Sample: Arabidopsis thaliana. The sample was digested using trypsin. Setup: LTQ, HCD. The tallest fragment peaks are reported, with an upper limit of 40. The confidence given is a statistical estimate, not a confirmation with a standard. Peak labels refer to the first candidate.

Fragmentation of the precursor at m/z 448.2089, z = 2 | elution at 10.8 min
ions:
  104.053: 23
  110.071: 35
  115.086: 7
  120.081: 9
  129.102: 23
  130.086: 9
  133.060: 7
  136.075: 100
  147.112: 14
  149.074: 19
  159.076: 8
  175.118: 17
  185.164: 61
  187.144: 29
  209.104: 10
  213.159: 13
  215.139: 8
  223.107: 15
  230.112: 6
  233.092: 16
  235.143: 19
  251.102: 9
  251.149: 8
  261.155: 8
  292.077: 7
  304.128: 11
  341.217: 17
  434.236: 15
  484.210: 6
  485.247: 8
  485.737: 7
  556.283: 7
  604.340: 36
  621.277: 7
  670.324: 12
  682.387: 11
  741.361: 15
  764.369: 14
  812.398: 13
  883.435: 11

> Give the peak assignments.
175.12 -> y1 +R; 434.24 -> y4 +TSA; 604.34 -> y6 +GI; 764.37 -> y7 +C[Carbamidomethyl]; 292.08 -> b2 +MC[Carbamidomethyl]; 104.05 -> Imm-M

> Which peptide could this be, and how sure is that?
MC[Carbamidomethyl]GITSAR
Posterior probability: 0.99